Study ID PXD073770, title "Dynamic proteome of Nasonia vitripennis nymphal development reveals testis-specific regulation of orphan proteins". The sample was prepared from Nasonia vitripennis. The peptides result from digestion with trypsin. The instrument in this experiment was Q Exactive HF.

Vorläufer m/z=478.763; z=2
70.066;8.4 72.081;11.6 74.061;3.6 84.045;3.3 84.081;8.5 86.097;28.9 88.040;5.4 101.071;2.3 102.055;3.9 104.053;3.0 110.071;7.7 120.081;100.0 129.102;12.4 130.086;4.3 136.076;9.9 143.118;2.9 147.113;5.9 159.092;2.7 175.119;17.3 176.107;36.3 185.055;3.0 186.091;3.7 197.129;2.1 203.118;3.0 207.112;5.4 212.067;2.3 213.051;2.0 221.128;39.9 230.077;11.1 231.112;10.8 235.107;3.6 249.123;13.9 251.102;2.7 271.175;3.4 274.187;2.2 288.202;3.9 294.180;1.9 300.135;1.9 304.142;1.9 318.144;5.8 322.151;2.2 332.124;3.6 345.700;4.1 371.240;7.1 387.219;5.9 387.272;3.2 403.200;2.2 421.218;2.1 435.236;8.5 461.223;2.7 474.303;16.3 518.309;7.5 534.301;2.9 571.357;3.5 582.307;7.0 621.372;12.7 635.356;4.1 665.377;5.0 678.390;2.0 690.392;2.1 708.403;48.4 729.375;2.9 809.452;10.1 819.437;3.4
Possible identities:
1) FTSFSVIR (prob. 99%)
Modifications: none; Monoisotopic mass: 955.5127 Da; Explained intensity: 60%; Cleavages seen: 7 of 7; Protein: Uncharacterized protein (100115831, A0A7M7H1W5); Location: 347-354; Organism: Nasonia vitripennis; Order not shown by the fragments: none
Peak assignments:
- imm V, 72.081
- imm T, 74.061
- imm L/I, 86.097
- imm F, 120.081
- y1+, 175.119
- int. SF-CO, 207.112
- a2+, 221.128
- b2-H2O+, 231.112
- int. SF, 235.107
- b2+, 249.123
- y2-NH3+, 271.175
- y2+, 288.202
- b3-H2O+, 318.144
- y6-H2O++, 345.700
- y3+, 387.272
- y4+, 474.303
- y5+, 621.372
- y6-H2O+, 690.392
- y6+, 708.403
- y7+, 809.452